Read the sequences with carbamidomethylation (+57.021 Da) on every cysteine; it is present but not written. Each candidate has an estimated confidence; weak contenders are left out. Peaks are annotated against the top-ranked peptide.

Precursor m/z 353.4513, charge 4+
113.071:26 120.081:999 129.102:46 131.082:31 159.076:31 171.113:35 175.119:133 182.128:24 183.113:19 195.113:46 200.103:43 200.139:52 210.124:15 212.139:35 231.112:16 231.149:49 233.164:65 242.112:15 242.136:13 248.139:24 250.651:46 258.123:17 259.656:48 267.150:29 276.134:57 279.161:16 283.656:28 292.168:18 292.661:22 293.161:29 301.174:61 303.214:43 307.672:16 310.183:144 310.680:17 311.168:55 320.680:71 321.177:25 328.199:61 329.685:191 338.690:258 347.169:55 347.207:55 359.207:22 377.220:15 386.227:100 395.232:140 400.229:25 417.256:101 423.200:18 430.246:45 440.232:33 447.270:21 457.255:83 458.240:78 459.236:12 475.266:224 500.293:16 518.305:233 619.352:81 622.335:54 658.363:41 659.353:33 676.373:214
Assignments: 175.119: y1 +R; 303.214: y2 +K; 417.256: y3 +N; 518.305: y4 +T; 259.656: y4++; 619.352: y5 +T; 310.183: y5++; 676.373: y6 +G; 338.690: y6++; 395.232: y7++ +L; 200.139: b2 +KA; 328.199: b3 +Q; 475.266: b4 +F; 622.335: b5 +F; 400.229: y3-NH3; 500.293: y4-H2O; 250.651: y4-H2O++; 301.174: y5-H2O++; 658.363: y6-H2O; 659.353: y6-NH3; 329.685: y6-H2O++; 386.227: y7-H2O++; 182.128: b2-H2O; 183.113: b2-NH3; 311.168: b3-NH3; 457.255: b4-H2O; 458.240: b4-NH3; 359.207: b6-H2O++; 447.270: a4; 131.082: int. GT-CO; 159.076: int. GT; 171.113: int. LG; 200.103: int. AQ; 248.139: int. QF-CO; 276.134: int. QF; 347.169: int. AQF; 423.200: int. QFF; 120.081: Imm-F
Top hit: KAQFFLGTTNKR, confident
Formula: C64H103N19O17 | Cleavages seen: 10 of 11 | Organism: Homo sapiens | Order not fixed by the main ion series: K1-A2

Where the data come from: Taxon: Homo sapiens. Proteins were digested with trypsin. Spectra were acquired by HCD fragmentation.